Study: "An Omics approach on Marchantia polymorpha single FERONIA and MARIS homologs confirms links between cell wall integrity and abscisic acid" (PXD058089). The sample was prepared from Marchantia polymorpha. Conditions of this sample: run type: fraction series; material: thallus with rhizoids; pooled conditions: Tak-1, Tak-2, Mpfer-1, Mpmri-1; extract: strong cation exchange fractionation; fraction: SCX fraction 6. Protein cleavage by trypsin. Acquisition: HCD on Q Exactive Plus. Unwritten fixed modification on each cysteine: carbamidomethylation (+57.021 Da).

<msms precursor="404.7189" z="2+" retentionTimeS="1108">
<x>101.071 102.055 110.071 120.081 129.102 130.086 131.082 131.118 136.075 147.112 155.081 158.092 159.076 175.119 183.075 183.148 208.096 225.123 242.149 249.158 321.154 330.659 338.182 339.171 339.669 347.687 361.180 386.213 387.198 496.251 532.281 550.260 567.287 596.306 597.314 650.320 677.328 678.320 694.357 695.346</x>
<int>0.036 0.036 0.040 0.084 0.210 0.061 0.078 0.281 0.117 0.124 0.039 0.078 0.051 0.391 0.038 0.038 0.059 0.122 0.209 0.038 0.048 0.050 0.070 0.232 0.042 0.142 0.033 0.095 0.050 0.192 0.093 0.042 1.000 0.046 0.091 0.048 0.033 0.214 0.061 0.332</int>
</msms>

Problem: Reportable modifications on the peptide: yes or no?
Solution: Negative.

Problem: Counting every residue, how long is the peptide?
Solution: Residue count: 7.

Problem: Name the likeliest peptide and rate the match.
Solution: IQAGTYR (99%)

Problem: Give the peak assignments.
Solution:
101.071 → immonium Q
131.082 → internal GT-CO
136.075 → immonium Y
158.092 → y1-NH3
159.076 → internal GT
175.119 → y1
225.123 → b2-NH3
242.149 → b2
321.154 → y2-NH3
338.182 → y2
339.171 → y6-H2O++
496.251 → y4
550.260 → y5-NH3
567.287 → y5
678.320 → y6-NH3
695.346 → y6

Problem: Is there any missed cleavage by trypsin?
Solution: There are none.

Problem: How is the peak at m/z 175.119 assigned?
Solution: m/z 175.119 is assigned as y1, that is, the last residue (R), charge 1+.

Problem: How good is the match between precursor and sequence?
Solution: The computed m/z is 404.7192; the error is therefore -0.8 ppm.